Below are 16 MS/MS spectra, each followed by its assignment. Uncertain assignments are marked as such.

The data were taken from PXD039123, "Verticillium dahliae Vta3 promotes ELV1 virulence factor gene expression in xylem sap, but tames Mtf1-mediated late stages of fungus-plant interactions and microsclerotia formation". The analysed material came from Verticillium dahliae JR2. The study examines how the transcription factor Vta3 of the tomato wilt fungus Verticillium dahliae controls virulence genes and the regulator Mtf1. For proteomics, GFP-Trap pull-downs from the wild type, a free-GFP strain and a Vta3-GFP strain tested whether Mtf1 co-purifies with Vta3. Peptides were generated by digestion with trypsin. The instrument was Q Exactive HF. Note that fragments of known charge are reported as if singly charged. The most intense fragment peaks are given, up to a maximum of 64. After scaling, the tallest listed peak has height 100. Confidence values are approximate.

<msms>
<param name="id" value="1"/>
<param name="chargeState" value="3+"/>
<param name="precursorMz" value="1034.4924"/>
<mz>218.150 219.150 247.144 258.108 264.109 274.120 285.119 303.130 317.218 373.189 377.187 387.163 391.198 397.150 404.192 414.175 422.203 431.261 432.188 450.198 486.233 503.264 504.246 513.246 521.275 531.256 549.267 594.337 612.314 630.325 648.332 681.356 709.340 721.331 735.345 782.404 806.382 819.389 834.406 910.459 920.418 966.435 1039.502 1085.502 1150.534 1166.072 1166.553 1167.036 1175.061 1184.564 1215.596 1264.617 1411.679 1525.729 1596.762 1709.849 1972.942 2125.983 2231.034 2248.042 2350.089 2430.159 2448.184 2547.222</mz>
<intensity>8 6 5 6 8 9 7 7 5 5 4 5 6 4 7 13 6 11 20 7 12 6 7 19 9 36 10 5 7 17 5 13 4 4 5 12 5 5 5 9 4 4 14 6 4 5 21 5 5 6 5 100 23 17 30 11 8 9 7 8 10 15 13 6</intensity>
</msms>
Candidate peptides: none found

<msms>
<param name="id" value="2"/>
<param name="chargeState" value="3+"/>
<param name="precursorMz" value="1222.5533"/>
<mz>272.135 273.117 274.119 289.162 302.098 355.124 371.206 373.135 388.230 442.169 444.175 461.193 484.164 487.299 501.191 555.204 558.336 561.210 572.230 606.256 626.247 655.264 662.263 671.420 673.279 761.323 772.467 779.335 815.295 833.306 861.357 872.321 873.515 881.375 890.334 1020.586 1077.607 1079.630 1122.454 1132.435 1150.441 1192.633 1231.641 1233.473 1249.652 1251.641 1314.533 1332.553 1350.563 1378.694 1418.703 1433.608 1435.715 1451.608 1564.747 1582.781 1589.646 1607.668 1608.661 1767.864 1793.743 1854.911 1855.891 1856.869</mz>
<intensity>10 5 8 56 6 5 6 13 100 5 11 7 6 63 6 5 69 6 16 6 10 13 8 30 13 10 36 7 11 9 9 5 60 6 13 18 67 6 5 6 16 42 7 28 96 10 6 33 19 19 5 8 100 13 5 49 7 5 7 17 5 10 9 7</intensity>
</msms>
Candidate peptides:
- AN[Deamidated]GEAQTC[Carbamidomethyl]GPYTVTSSWSGQFGEGNGFTTLAVVNR with an M+1 precursor (prob. 0.90)
Assigned peaks: y3 at 388.23, y5 at 558.34, y10 at 1077.61, y4 at 487.30, y8 at 873.52, y2 at 289.16, y7 at 772.47, b13-H2O at 1332.55, y6 at 671.42, b12-H2O at 1233.47, b13 at 1350.56, y9 at 1020.59, b11 at 1150.44, b6 at 572.23, b7-H2O at 655.26, b7 at 673.28, b4 at 373.14, b14 at 1451.61, b9 at 890.33, b8-H2O at 815.30, b5 at 444.18, y2-NH3 at 272.14, b8 at 833.31, SW internal at 274.12, b14-H2O at 1433.61, y12-NH3 at 1231.64, b16-NH3 at 1608.66, N[Deamidated]GE internal at 302.10, b11-H2O at 1132.44, y3-NH3 at 371.21, SGQ internal at 273.12, b16-H2O at 1607.67, b4-H2O at 355.12, a11 at 1122.45, b9-H2O at 872.32, b17-H2O at 1793.74, b6-NH3 at 555.20

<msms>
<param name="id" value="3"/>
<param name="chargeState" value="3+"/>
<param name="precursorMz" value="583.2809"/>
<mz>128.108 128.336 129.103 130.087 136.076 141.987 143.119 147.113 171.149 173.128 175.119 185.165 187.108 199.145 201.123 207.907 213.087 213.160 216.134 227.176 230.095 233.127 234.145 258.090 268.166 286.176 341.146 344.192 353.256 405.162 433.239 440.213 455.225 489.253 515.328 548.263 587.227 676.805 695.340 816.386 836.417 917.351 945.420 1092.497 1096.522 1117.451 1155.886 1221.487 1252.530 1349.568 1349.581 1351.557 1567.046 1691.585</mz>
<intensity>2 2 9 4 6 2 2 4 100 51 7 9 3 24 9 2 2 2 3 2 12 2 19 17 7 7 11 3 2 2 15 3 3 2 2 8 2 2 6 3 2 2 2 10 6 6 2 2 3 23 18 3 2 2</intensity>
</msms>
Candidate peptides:
- VVSIPC[Carbamidomethyl]FEVFDAQSK plus a sodium ion in place of a proton (+21.982 Da), site not determined (prob. 0.90)
Assigned peaks: a2 at 171.15, SI-CO internal at 173.13, b2 at 199.15, y2 at 234.15, y11 at 1349.58, PC[Carbamidomethyl] internal at 258.09, y4 at 433.24, PC[Carbamidomethyl]-CO internal at 230.10, y9 at 1092.50, SI internal at 201.12, y1-H2O at 129.10, y5 at 548.26, b3-H2O at 268.17, b3 at 286.18, y6 at 695.34, y1 at 147.11, y1-NH3 at 130.09, y10 at 1252.53, VS internal at 187.11, y3-H2O at 344.19, y2-H2O at 216.13, PC[Carbamidomethyl]F internal at 405.16

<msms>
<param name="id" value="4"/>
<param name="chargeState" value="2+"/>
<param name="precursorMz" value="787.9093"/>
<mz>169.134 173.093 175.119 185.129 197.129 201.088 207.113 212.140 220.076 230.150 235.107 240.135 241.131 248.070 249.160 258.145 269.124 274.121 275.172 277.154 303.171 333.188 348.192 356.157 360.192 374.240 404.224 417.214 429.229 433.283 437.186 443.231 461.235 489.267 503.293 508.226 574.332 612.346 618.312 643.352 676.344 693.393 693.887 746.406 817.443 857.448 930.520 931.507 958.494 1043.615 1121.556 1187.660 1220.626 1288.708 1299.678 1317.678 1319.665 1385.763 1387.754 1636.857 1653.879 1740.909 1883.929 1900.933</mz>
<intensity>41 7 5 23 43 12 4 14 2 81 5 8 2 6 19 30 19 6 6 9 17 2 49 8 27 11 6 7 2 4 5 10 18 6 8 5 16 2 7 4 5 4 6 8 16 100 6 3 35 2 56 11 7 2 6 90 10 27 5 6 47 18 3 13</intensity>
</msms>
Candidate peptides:
- [Carbamidomethyl]-SLPVYTPADAAVASR (prob. 0.60)
- none of these (prob. 0.40)
Assigned peaks: y9 at 857.45, y13 at 1317.68, a2 at 230.15, y11 at 1121.56, PV internal at 197.13, PV-CO internal at 169.13, y10 at 958.49, b2 at 258.15, PVY internal at 360.19, y6 at 574.33, b2-H2O at 240.14, y5 at 503.29, y12 at 1220.63, y13-H2O at 1299.68, y1 at 175.12, y9 2+ at 429.23, y3 at 333.19

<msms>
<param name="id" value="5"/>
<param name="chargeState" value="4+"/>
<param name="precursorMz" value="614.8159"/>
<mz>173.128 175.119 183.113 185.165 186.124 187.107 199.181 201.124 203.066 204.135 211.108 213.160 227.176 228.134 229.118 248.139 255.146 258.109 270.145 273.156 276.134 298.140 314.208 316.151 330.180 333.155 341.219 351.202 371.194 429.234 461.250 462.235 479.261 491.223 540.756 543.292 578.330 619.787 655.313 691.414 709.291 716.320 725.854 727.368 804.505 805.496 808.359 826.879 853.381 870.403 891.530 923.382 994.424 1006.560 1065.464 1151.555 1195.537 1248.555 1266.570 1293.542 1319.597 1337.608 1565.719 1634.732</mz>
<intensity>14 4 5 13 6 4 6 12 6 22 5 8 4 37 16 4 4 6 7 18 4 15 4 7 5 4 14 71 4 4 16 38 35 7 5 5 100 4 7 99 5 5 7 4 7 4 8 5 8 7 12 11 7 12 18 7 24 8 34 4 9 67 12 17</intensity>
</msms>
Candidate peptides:
- [Carbamidomethyl]-SKGGDVDHQVDAALDSLLVQFGK (prob. 0.60)
- SK[Carbamidomethyl]GGDVDHQVDAALDSLLVQFGK (prob. 0.10)
- none of these (prob. 0.30)
The fragments leave the site open.
Assigned peaks for the first candidate: y5 at 578.33, y6 at 691.41, y3 at 351.20, b13 at 1337.61, y4-NH3 at 462.24, QV internal at 228.13, y4 at 479.26, b12 at 1266.57, b11 at 1195.54, y2 at 204.14, b2 at 273.16, b16-H2O at 1634.73, y4-H2O at 461.25, LD internal at 229.12, LDS-H2O internal at 298.14, LVQ internal at 341.22, SL-CO internal at 173.13, LV-CO internal at 185.17, y9 at 1006.56, SL internal at 201.12, b15 at 1565.72, y8 at 891.53, b13-H2O at 1319.60, LV internal at 213.16, b12-H2O at 1248.56, b8 at 853.38, b9 2+ at 491.22, b14 2+ at 725.85, LDS internal at 316.15, y7 at 804.51, DS internal at 203.07, y2-H2O at 186.12, LL-CO internal at 199.18, DAA internal at 258.11, b7 at 716.32, SL-H2O internal at 183.11, b16 2+ at 826.88, b3 at 330.18, b10 2+ at 540.76, QFG internal at 333.16, DAAL internal at 371.19, LL internal at 227.18, QF-CO internal at 248.14, y2-NH3 at 187.11, QF internal at 276.13, LDSL internal at 429.23, SLL internal at 314.21, b2-H2O at 255.15

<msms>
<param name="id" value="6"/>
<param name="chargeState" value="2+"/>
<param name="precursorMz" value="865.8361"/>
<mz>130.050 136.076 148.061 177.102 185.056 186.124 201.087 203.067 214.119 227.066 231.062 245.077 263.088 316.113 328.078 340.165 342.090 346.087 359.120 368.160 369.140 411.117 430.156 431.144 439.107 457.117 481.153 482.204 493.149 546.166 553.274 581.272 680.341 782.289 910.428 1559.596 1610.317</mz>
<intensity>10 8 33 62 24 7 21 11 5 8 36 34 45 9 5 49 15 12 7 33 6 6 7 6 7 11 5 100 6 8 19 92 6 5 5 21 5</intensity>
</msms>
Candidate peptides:
- [Carbamidomethyl]-FYNVVNDEAEDDDE (prob. 0.75)
- none of these (prob. 0.25)
Assigned peaks: b3 at 482.20, b4 at 581.27, a1 at 177.10, a2 at 340.17, y2 at 263.09, DD internal at 231.06, y2-H2O at 245.08, b2 at 368.16, y1 at 148.06, EA internal at 201.09, a4 at 553.27, DDD internal at 346.09, DD-CO internal at 203.07, y1-H2O at 130.05, DEA internal at 316.11, immonium Y at 136.08, NDE internal at 359.12, NDEA internal at 430.16, NV-CO internal at 186.12, b5 at 680.34, AEDD internal at 431.14, NV internal at 214.12

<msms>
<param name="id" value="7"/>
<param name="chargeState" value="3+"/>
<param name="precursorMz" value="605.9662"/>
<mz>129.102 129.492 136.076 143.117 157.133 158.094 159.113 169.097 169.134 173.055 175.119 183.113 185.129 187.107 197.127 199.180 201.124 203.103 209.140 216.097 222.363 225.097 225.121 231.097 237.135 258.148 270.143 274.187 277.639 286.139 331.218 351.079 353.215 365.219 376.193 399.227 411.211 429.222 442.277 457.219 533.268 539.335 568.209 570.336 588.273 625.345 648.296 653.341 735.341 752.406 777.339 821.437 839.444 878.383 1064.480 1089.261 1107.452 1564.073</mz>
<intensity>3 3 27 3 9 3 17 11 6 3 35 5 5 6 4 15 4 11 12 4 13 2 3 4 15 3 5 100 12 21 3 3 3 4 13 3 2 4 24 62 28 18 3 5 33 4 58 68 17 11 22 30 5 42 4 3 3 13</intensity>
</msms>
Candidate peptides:
- HVGYPVVSVTEN[Deamidated]GSDVR (prob. 0.99)
Assigned peaks: y2 at 274.19, b6 at 653.34, b4 at 457.22, y6 at 648.30, y8 at 878.38, y1 at 175.12, b8-H2O at 821.44, y5 at 533.27, immonium Y at 136.08, y7 at 777.34, VS-CO internal at 159.11, b2 at 237.14, b5 2+ at 277.64, a2 at 209.14, VS-H2O internal at 169.10, b7 at 752.41, TE-CO internal at 203.10, VS internal at 187.11, PV-CO internal at 169.13, b8 at 839.44, VT-H2O internal at 183.11, a6 at 625.35, a4 at 429.22, VT internal at 201.12, y10 at 1064.48, TE internal at 231.10, PV internal at 197.13, N[Deamidated]G internal at 173.06, y1-NH3 at 158.09

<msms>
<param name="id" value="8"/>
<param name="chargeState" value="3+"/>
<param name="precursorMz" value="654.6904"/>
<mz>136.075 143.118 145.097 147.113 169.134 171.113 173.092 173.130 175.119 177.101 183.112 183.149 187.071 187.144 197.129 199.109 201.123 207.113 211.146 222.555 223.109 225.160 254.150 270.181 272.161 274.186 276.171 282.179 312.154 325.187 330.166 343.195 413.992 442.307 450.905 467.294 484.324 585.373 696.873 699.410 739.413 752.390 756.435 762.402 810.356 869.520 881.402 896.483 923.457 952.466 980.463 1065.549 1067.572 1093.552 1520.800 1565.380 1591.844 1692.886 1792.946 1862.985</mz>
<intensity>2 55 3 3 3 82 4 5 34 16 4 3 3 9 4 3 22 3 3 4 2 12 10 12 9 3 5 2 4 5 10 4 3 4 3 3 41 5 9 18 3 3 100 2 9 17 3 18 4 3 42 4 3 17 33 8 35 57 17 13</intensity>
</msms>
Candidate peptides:
- VAVTAQSATELIGNTPLVR and a sodium ion in place of a proton (+21.982 Da), position not fixed by the fragments (prob. 0.90)
Assigned peaks: y7 at 756.44, b2 at 171.11, y16 at 1692.89, a2 at 143.12, b10 at 980.46, y4 at 484.32, y15 at 1591.84, y1 at 175.12, y14 at 1520.80, VT internal at 201.12, y6 at 699.41, y17 2+ at 896.48, b11 at 1093.55, y8 at 869.52, y18 at 1862.99, b3 at 270.18, AVT-H2O internal at 254.15, y13 2+ at 696.87, AVT internal at 272.16, y5 at 585.37, VT-CO internal at 173.13, AVTA internal at 343.20, VT-H2O internal at 183.11, TA internal at 173.09, a11 at 1065.55, y7-NH3 at 739.41, y14-NH3 2+ at 752.39, a10 at 952.47, TP internal at 199.11, TA-CO internal at 145.10, PL internal at 211.15, PL-CO internal at 183.15, y4-NH3 at 467.29, y2 at 274.19

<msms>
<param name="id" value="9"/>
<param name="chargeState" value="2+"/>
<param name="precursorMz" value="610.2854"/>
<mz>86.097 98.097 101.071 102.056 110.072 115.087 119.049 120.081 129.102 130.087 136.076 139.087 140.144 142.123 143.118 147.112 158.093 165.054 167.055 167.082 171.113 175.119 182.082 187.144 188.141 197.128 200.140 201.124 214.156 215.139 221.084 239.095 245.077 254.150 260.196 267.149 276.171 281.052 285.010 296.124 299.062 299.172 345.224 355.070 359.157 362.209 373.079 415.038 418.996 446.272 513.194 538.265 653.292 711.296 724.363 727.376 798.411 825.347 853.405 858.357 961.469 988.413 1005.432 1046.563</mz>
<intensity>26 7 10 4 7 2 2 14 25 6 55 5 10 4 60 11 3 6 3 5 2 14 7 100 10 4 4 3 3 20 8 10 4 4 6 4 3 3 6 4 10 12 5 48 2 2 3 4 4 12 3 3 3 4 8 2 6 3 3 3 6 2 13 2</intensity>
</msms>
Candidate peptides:
- TIFFKDDGNY (prob. 0.75)
- none of these (prob. 0.25)
Assigned peaks: a2 at 187.14, immonium Y at 136.08, immonium L/I at 86.10, b2 at 215.14, immonium F at 120.08, y8 at 1005.43, y1 at 182.08, y2 at 296.12, y6 at 711.30, b2-H2O at 197.13, FFKD internal at 538.27, y7 at 858.36, y8-NH3 at 988.41, KDD internal at 359.16, b3 at 362.21

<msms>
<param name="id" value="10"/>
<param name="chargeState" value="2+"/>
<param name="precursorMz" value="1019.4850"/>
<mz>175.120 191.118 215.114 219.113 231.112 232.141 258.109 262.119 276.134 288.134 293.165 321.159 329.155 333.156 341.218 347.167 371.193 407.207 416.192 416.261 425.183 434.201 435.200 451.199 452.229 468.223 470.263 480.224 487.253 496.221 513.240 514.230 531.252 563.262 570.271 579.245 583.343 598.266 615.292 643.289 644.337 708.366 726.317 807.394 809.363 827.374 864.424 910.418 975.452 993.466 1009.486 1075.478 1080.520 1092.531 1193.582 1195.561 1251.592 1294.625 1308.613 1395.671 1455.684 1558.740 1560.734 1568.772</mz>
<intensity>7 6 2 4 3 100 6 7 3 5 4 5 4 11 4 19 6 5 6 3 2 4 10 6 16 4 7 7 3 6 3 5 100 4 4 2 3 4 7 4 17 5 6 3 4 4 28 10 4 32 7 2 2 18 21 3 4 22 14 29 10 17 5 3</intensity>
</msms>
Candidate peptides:
- FAGGFYTTTVEGYIPSN[Deamidated]GR (prob. 0.99)
Assigned peaks: y5 at 531.25, y2 at 232.14, y9 at 993.47, y13 at 1395.67, y8 at 864.42, y12 at 1294.63, y11 at 1193.58, y3 at 347.17, y10 at 1092.53, y6 at 644.34, y14 at 1558.74, a5 at 452.23, b4 at 333.16, b5 at 480.22, a6 at 615.29, GGF internal at 262.12, y1 at 175.12, b7-H2O at 726.32, a2 at 191.12, y4-H2O at 416.19, y5-NH3 at 514.23, y9-H2O at 975.45, y3-H2O at 329.16, b6 at 643.29, b2 at 219.11, b8-H2O at 827.37, y4 at 434.20, y5-H2O at 513.24, b3 at 276.13, y7 at 807.39, GGFY internal at 425.18, y2-NH3 at 215.11

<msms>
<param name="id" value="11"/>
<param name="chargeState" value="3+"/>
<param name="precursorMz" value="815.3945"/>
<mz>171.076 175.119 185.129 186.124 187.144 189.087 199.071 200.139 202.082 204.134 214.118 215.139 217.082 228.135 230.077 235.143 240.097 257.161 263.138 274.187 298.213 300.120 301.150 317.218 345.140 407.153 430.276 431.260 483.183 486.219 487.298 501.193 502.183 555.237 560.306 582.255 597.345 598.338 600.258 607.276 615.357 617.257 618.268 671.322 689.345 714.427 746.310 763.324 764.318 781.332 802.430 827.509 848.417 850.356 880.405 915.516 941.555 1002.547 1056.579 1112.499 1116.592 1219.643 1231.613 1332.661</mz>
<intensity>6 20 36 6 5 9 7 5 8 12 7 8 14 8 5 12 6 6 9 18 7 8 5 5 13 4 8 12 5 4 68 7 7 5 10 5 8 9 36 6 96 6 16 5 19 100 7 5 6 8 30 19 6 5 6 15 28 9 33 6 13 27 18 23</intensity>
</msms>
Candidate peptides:
- ESTSNVYVSEQYDNLVQGGVVR with an M+1 precursor (prob. 0.95)
Assigned peaks: y7 at 714.43, y6 at 615.36, y5 at 487.30, b6-H2O at 600.26, y10 at 1056.58, y9 at 941.56, y11 at 1219.64, y1 at 175.12, y8 at 827.51, y2 at 274.19, b6 at 618.27, b2 at 217.08, SEQ internal at 345.14, VY-CO internal at 235.14, VY internal at 263.14, a2 at 189.09, y4 at 430.28, b3-H2O at 300.12, NL internal at 228.14, SN internal at 202.08, b7 at 781.33, b2-H2O at 199.07, NV internal at 214.12, b5-H2O at 501.19, y2-NH3 at 257.16, NV-CO internal at 186.12, b8 at 880.41, SNV internal at 301.15, DN internal at 230.08, NL-CO internal at 200.14, b7-H2O at 763.32, QYD internal at 407.15

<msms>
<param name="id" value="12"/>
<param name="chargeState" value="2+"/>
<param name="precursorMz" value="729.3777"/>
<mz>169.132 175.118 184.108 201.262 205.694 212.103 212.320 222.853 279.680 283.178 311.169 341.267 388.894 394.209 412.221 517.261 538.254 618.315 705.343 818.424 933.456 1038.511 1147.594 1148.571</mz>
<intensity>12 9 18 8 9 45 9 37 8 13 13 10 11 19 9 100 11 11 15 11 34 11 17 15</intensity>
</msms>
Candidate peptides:
- [Carbamidomethyl]-GPVTIDLSTPGSEK (prob. 0.70)
- none of these (prob. 0.30)
Assigned peaks: y5 at 517.26, b2 at 212.10, y9 at 933.46, b4-H2O at 394.21, a2 at 184.11, y11 at 1147.59, y7 at 705.34, a3 at 283.18, b3 at 311.17, y8 at 818.42, y6 at 618.32, b4 at 412.22

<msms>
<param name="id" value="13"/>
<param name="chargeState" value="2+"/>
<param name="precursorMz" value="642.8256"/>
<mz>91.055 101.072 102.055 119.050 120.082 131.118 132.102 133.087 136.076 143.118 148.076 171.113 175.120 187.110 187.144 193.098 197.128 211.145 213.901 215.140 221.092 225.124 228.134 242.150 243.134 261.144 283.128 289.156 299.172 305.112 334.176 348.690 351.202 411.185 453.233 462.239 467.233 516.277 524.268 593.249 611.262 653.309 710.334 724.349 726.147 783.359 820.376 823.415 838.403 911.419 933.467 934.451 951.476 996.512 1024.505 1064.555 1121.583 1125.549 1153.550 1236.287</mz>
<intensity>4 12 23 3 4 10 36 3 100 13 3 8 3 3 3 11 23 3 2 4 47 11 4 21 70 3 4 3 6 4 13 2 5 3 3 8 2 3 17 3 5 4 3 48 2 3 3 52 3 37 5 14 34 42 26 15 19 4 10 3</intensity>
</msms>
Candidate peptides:
- YGLQVAEAGLEL with a sodium ion in place of a proton (+21.982 Da); the site is not settled (prob. 0.90)
Assigned peaks: immonium Y at 136.08, y2-H2O at 243.13, y8 at 823.42, y7 at 724.35, b2 at 221.09, a10 at 996.51, b9 at 911.42, y1 at 132.10, y9 at 951.48, b10 at 1024.51, immonium E at 102.06, LQ internal at 242.15, y11 at 1121.58, y10 at 1064.56, y9-NH3 at 934.45, b3 at 334.18, GL-CO internal at 143.12, immonium Q at 101.07, a2 at 193.10, b11 at 1153.55, GL internal at 171.11, b4 at 462.24, GLQ internal at 299.17, y9-H2O at 933.47, a11 at 1125.55, y6 at 653.31, QV internal at 228.13, y2 at 261.14, b7 at 783.36

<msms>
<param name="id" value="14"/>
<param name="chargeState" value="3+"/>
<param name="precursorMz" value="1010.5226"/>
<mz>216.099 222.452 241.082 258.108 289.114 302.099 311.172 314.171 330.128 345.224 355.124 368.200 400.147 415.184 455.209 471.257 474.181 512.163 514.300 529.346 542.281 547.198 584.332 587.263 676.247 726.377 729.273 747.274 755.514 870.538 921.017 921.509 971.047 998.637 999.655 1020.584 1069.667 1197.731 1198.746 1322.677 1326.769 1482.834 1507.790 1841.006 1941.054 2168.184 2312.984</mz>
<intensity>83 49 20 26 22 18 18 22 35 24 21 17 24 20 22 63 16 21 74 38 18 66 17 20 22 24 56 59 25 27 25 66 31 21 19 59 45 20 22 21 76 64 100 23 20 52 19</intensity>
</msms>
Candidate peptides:
- SDSQEEAIEVVGTAEGVEQAKDLILAAVR with an M+2 precursor (prob. 0.99)
Assigned peaks: SQ internal at 216.10, y12 at 1326.77, b5 at 547.20, y14 at 1482.83, b7 at 747.27, b7-H2O at 729.27, y21 at 2168.18, y10 at 1069.67, y5 at 529.35, EEA internal at 330.13, y8 at 870.54, QE internal at 258.11, y7 at 755.51, y18 2+ at 921.02, b4-H2O at 400.15, y3 at 345.22, y18 at 1841.01, EAI internal at 314.17, b6 at 676.25, y9 at 998.64, y11 at 1197.73, EGVE internal at 415.18, SQEE internal at 474.18

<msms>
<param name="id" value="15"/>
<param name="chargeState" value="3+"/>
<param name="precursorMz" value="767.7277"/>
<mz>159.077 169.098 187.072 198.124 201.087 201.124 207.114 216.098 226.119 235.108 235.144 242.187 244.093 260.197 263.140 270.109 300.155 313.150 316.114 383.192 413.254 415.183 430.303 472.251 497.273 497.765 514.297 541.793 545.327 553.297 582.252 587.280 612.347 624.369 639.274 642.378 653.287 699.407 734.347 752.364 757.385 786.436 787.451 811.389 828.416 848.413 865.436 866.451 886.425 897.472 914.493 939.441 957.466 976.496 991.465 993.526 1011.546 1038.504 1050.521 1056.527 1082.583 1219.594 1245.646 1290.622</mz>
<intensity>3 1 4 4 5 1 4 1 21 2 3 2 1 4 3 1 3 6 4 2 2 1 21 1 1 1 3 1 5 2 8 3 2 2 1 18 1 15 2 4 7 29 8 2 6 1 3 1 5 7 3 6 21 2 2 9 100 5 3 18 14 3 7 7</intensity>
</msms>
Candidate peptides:
- GLKNTGADAEVYAPQSGPN[Deamidated]GLIK (prob. 0.99)
Assigned peaks: y10 at 1011.55, y8 at 786.44, b10 at 957.47, PQ internal at 226.12, y4 at 430.30, b11 at 1056.53, y6 at 642.38, y7 at 699.41, y11 at 1082.58, y10-H2O at 993.53, PQSGPN[Deamidated] internal at 582.25, b8 at 757.39, y9-NH3 at 897.47, b13 at 1290.62, y12 at 1245.65, b9 at 828.42, PQS internal at 313.15, b10-H2O at 939.44, AE internal at 201.09, b11-H2O at 1038.50, y5 at 545.33, b4-H2O 2+ at 198.12, DAE internal at 316.11, y2 at 260.20, YA-CO internal at 207.11, AD internal at 187.07, b12 at 1219.59, VY-CO internal at 235.14, y9 at 914.49, VY internal at 263.14, b5 at 514.30, TG internal at 159.08, AEV internal at 300.16, b4 at 413.25, YA internal at 235.11, y2-H2O at 242.19, PN[Deamidated]GL internal at 383.19, b9-NH3 at 811.39, GPN[Deamidated] internal at 270.11, y10-NH3 2+ at 497.77, y11 2+ at 541.79, DAEV internal at 415.18, NT internal at 216.10, b5-NH3 at 497.27, AP internal at 169.10, GAD internal at 244.09

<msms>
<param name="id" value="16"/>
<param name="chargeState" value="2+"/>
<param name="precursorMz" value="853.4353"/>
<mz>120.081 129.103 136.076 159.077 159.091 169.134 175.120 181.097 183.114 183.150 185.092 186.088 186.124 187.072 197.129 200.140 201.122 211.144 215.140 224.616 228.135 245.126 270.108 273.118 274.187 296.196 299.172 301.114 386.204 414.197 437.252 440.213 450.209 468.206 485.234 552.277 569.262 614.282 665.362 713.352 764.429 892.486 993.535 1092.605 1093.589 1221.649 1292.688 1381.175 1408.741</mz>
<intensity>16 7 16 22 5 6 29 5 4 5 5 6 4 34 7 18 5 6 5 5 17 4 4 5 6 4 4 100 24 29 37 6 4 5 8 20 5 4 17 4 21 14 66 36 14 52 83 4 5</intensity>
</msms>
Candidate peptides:
- DANIAEVTQVIDYVR (prob. 0.90)
Assigned peaks: b3 at 301.11, y11 at 1292.69, y8 at 993.54, y10 at 1221.65, y3 at 437.25, y9 at 1092.61, b2 at 187.07, y1 at 175.12, b4 at 414.20, a4 at 386.20, a2 at 159.08, y6 at 764.43, y4 at 552.28, NI-CO internal at 200.14, y5 at 665.36, NI internal at 228.14, immonium Y at 136.08, y7 at 892.49, b5 at 485.23, y2 at 274.19, AN internal at 186.09, b5-NH3 at 468.21, VT internal at 201.12, a3 at 273.12, ANI internal at 299.17, b7 at 713.35, b6 at 614.28, VT-H2O internal at 183.11